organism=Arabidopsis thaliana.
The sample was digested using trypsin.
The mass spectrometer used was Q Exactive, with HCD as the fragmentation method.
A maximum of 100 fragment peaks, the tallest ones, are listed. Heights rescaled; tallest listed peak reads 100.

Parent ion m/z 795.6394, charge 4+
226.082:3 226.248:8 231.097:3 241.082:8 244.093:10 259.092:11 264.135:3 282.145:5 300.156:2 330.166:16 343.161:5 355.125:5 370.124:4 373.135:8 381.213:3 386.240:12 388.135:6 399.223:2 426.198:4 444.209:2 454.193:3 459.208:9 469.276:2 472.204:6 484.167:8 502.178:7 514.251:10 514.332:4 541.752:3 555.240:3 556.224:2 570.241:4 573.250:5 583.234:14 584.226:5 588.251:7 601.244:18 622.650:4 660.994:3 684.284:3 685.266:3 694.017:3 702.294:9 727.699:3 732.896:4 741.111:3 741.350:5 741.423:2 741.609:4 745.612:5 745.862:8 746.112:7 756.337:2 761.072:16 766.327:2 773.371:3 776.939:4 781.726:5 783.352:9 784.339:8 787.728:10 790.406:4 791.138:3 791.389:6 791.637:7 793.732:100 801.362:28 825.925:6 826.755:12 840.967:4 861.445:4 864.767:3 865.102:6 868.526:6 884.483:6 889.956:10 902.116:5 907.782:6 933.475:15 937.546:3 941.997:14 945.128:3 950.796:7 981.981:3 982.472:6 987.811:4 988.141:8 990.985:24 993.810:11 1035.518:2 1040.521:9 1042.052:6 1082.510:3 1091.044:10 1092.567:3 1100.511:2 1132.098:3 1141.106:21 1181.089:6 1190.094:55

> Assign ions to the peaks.
386.240: y4
514.332: y5 +K
868.526: y8 +PEK
1035.518: y9 +S(+79.97)
732.896: y13++
790.406: y14++ +D
825.925: y15++ +A
861.445: y16++ +A
889.956: y17++ +G
933.475: y18++ +S
622.650: y18+++
990.985: y19++ +D
660.994: y19+++
1040.521: y20++ +V
694.017: y20+++
1091.044: y21++ +T
727.699: y21+++
1190.094: y23++ +PT
793.732: y23+++
826.755: y24+++ +V
864.767: y25+++ +N
907.782: y26+++ +E
950.796: y27+++ +E
993.810: y28+++ +E
745.612: y28++++
330.166: b3 +SIE
459.208: b4 +E
588.251: b5 +E
702.294: b6 +N
801.362: b7 +V
1100.511: b10 +PTT
988.141: b28+++
937.546: y9-H3PO4
469.276: y9-H3PO4++
741.423: y14-H3PO4++
776.939: y15-H3PO4++
840.967: y17-H3PO4++
884.483: y18-H3PO4++
941.997: y19-H3PO4++
981.981: y19-H2O++
982.472: y19-NH3++
1042.052: y21-H3PO4++
1141.106: y23-H3PO4++
1181.089: y23-H2O++
570.241: b5-H2O
684.284: b6-H2O
685.266: b6-NH3
783.352: b7-H2O
784.339: b7-NH3
1082.510: b10-H2O
773.371: a7
791.138: precursor-H2O++++
791.389: precursor-NH3++++
226.082: internal EN-H2O
231.097: internal EE-CO
241.082: internal EE-H2O
244.093: internal EN
259.092: internal EE
282.145: internal PTT-H2O
300.156: internal PTT
343.161: internal ENV
355.125: internal EEN-H2O
370.124: internal EEE-H2O
373.135: internal EEN
388.135: internal EEE
399.223: internal VPTT
472.204: internal EENV
502.178: internal EEEN
514.251: internal PTTVD
745.862: y28++++ iso1
746.112: y28++++ iso2
791.637: precursor-NH3++++ iso1
865.102: y25+++ iso1

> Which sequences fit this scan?
SIEEENVPTTVDSGAADTTVKS(+79.97)PEKKPAAK
Est. probability: 98%
Close rivals: none close